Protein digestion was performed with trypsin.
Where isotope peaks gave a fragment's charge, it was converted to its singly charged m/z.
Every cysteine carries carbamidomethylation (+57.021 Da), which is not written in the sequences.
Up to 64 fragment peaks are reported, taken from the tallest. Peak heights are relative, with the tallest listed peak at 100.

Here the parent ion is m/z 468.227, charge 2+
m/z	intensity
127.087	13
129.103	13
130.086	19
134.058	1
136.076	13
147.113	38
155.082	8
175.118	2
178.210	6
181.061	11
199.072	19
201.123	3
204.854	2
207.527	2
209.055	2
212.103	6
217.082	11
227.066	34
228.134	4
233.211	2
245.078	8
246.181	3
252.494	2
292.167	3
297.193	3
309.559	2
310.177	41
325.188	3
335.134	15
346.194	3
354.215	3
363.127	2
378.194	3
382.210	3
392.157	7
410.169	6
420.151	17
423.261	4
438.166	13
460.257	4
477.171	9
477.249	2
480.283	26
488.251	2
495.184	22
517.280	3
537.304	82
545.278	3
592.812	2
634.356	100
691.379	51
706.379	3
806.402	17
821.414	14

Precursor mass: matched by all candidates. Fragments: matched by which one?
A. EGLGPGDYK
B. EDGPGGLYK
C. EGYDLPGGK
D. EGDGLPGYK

Select B (EDGPGGLYK). Count the b and y ions that match: 3 for A, 10 for B, 2 for C and 4 for D.

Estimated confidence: near certain, 99%
Fragment ions: 127.087 (int. GP-CO), 129.103 (y1-H2O), 130.086 (y1-NH3), 136.076 (immonium Y), 147.113 (y1), 155.082 (int. GP), 212.103 (int. GPG), 217.082 (a2), 227.066 (b2-H2O), 228.134 (int. GGL), 245.078 (b2), 292.167 (y2-H2O), 310.177 (y2), 325.188 (int. PGGL), 346.194 (y7²⁺), 423.261 (y3), 438.166 (b5-H2O), 480.283 (y4), 488.251 (int. PGGLY), 495.184 (b6-H2O), 537.304 (y5), 634.356 (y6), 691.379 (y7), 806.402 (y8)